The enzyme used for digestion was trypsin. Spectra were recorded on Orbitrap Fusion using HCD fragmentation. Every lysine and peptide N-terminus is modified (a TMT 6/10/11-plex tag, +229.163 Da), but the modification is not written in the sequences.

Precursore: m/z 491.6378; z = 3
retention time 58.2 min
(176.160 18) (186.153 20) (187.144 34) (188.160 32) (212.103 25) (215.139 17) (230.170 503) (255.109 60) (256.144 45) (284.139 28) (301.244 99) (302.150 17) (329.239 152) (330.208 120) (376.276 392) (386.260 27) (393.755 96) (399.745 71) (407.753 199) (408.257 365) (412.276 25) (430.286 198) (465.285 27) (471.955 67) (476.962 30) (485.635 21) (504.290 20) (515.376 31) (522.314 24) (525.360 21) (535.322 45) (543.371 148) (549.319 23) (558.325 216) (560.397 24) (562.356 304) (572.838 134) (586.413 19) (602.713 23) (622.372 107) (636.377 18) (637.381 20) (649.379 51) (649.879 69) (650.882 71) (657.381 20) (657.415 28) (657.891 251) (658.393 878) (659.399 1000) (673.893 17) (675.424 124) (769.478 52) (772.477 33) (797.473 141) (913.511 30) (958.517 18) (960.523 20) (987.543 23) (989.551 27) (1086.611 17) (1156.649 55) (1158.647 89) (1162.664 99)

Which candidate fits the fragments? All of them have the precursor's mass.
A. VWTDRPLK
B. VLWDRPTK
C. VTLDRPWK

The answer is VTLDRPWK, option C. b and y ions matched to peaks: 5 for A, 4 for B and 12 for C.

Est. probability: 99%
Matched peaks:
658.393: b4+
230.170: tag ion
376.276: y1+
408.257: y4++
562.356: y2+
407.753: b5++
430.286: b2+
329.239: b1+
543.371: b3+
797.473: b5-NH3+
572.838: y7++
330.208: y3++
301.244: a1+
399.745: y4-NH3++
256.144: internal PW-CO
187.144: internal TL-CO
515.376: a3+
913.511: y5-NH3+
284.139: internal PW
412.276: b2-H2O+
522.314: y6++
549.319: b7++
485.635: precursor-H2O+++
525.360: b3-H2O+
215.139: internal TL